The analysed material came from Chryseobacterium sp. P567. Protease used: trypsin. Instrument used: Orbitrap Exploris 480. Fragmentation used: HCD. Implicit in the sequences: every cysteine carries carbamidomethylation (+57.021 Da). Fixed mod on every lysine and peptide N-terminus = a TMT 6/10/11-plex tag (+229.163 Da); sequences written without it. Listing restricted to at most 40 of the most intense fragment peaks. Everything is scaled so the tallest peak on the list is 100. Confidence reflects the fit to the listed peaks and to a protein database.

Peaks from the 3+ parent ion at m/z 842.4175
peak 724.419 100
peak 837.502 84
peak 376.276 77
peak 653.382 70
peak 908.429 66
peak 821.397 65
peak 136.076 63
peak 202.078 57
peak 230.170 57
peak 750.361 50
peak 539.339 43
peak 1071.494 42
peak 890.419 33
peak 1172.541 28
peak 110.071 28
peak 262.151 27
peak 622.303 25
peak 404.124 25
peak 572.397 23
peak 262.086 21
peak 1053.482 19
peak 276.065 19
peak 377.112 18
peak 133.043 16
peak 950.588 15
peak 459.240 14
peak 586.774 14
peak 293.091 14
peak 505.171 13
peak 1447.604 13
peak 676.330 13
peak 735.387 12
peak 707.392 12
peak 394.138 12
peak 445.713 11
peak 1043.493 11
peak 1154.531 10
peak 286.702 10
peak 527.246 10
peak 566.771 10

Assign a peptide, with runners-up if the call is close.
DNYQASYTCDQIIANYK, confident

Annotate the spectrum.
Imm-C(cam) = 133.043 | Imm-Y = 136.076 | intact tag = 230.170 | internal-TC = 262.086 | internal-CD = 276.065 | y1 = 376.276 | internal-TCD = 377.112 | internal-CDQ = 404.124 | b2 = 459.240 | internal-TCDQ = 505.171 | y2 = 539.339 | b3 = 622.303 | y3 = 653.382 | y4-NH3 = 707.392 | y4 = 724.419 | b4 = 750.361 | b5 = 821.397 | y5 = 837.502 | b6-H2O = 890.419 | b6 = 908.429 | y6 = 950.588 | a7 = 1043.493 | b7-H2O = 1053.482 | b7 = 1071.494 | b8-H2O = 1154.531 | b8 = 1172.541 | b10 = 1447.604

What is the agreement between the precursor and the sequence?
The mass error is -0.1 ppm, as the calculated m/z is 842.4176.